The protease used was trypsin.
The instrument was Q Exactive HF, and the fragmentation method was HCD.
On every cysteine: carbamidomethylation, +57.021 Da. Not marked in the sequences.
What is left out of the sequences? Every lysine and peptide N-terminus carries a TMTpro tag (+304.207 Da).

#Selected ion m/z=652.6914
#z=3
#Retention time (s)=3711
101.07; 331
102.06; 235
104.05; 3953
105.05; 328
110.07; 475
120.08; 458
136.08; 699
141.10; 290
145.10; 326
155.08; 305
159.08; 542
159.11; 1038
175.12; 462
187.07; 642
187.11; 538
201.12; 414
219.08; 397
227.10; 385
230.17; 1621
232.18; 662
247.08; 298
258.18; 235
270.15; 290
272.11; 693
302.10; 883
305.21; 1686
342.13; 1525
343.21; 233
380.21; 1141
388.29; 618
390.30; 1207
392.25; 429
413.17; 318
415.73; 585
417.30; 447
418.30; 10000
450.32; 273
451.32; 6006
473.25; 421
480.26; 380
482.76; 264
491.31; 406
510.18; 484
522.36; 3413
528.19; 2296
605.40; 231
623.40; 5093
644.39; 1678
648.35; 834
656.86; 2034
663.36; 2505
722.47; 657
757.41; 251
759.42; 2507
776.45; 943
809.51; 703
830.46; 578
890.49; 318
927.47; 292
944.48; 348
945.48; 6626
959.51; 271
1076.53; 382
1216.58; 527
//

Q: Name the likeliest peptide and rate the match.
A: LPEDADMASVTAK
ID confidence: 0.99

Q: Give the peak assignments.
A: 451.32 -> y1; 522.36 -> y2; 623.40 -> y3; 722.47 -> y4; 809.51 -> y5; 418.30 -> b1; 644.39 -> b3; 759.42 -> b4; 830.46 -> b5; 945.48 -> b6; 1076.53 -> b7; 605.40 -> y3-H2O; 927.47 -> b6-H2O; 1216.58 -> b9-H2O; 390.30 -> a1; 159.08 -> AS internal; 159.11 -> SV-CO internal; 187.07 -> DA internal; 187.11 -> SV internal; 201.12 -> VT internal; 219.08 -> DM-CO internal; 227.10 -> PE internal; 247.08 -> DM internal; 302.10 -> DAD internal; 342.13 -> PED internal; 413.17 -> PEDA internal; 528.19 -> PEDAD internal; 102.06 -> immonium E; 104.05 -> immonium M; 305.21 -> intact tag

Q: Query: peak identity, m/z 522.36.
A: m/z 522.36 is due to y2, that is, the last 2 residues (AK), charge 1+.

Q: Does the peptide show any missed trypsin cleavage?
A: No, none.

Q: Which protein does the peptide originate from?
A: 17.4 kDa class III heat shock protein (HSP17.4B, Q9SYG1), residues 115 to 127 (not unique: other genes encoding it, 3).